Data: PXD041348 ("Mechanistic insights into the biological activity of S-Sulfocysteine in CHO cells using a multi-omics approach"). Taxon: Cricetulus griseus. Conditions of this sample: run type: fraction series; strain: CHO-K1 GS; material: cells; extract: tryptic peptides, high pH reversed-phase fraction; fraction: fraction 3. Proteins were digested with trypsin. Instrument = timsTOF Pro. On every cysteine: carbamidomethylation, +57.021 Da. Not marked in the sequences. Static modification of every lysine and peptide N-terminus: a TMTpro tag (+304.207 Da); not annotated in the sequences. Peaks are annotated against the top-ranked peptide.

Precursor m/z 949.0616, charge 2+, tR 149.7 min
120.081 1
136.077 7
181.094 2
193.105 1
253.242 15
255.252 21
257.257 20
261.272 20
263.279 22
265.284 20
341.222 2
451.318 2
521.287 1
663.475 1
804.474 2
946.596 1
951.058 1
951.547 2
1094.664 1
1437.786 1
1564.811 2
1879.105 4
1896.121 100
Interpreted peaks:
120.081	Imm-F
451.318	y1
521.287	b2
663.475	y3
804.474	b5
946.596	y6
951.547	b6
Top hit: TDIGIFPADLVK
Confidence: good
Modified residues: only the fixed ones
Error: -6.9 ppm
Share of listed intensity explained: 5%
Bond coverage: 5 of 11
Observed mass: 1896.109 Da
Stretches of unproven order: T1-D2, I3-I5, P7-D9, L10-V11